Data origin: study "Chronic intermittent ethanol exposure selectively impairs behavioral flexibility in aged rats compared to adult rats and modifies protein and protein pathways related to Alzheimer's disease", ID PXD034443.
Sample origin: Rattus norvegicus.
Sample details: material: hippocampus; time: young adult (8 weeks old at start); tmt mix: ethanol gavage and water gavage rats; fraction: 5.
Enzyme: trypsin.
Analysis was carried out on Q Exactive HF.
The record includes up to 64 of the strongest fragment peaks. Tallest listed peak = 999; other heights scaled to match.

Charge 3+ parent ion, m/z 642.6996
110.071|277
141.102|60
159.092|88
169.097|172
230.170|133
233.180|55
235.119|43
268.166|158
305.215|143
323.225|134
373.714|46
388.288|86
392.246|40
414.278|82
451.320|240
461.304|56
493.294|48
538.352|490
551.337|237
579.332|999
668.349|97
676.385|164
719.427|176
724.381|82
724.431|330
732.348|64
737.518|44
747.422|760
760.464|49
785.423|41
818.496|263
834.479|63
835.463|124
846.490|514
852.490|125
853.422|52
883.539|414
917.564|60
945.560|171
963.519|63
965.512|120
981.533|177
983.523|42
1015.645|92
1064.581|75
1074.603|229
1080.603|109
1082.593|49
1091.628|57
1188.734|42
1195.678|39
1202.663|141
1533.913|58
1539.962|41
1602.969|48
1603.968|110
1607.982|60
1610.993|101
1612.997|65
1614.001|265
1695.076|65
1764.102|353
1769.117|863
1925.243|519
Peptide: [TMTpro]-HHPAVVEQWSK[TMTpro]
Estimated confidence: 99%
Calculated mass: 1925.0769 Da; Mass error: +0.1 ppm; Matched intensity: 59%
Marked peaks: 451.32 y1 | 538.35 y2 | 724.43 y3 | 852.49 y4 | 981.53 y5 | 1080.60 y6 | 579.33 b2 | 676.39 b3 | 747.42 b4 | 846.49 b5 | 945.56 b6 | 1074.60 b7 | 1202.66 b8 | 834.48 y4-H2O | 835.46 y4-NH3 | 963.52 y5-H2O | 414.28 a1 | 551.34 a2 | 719.43 a4 | 818.50 a5 | 917.56 a6 | 141.10 int PA-CO | 169.10 int PA | 235.12 int HP | 268.17 int PAV | 110.07 imm(H) | 159.09 imm(W) | 305.22 cleaved tag